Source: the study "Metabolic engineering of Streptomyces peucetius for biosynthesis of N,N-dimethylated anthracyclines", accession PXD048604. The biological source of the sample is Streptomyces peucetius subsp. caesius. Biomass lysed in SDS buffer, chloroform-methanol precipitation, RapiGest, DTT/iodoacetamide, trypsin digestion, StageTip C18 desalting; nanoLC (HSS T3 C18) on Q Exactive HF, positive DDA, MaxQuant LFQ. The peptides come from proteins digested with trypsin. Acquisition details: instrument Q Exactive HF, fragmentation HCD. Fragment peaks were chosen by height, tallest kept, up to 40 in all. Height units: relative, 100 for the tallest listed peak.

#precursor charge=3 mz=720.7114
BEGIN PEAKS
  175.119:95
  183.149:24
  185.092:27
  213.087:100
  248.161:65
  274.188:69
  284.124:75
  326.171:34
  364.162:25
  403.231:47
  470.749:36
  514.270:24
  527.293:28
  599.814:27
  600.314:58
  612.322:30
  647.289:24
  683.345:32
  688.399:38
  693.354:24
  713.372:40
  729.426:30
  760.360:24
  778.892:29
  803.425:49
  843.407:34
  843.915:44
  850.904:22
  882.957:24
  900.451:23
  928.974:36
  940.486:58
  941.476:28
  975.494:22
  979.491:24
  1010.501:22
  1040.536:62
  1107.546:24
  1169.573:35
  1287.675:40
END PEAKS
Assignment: IPDAPEHIAYIHDAQAAVTK
Estimated probability: 90%
PTMs: none
Calculated monoisotopic mass: 2159.1011 Da
Error: +5.2 ppm
Cleavages seen: 9 of 19
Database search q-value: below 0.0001
From protein: DUF1015 domain-containing protein (OGH68_07740, A0ABY6I6K4)
Neutral mass: 2159.112 Da
Peak labels: int(PDA) = 284.12 | y2 = 248.16 | y11-NH3++ = 600.31 | y9 = 940.49 | y8 = 803.43 | y12 = 1287.68 | y7 = 688.40 | y9++ = 470.75 | b3 = 326.17 | y17+++ = 612.32 | y10++ = 527.29 | y11-H2O++ = 599.81 | int(PEH) = 364.16 | b7 = 760.36 | b10 = 1107.55 | a2 = 183.15 | y18++ = 975.49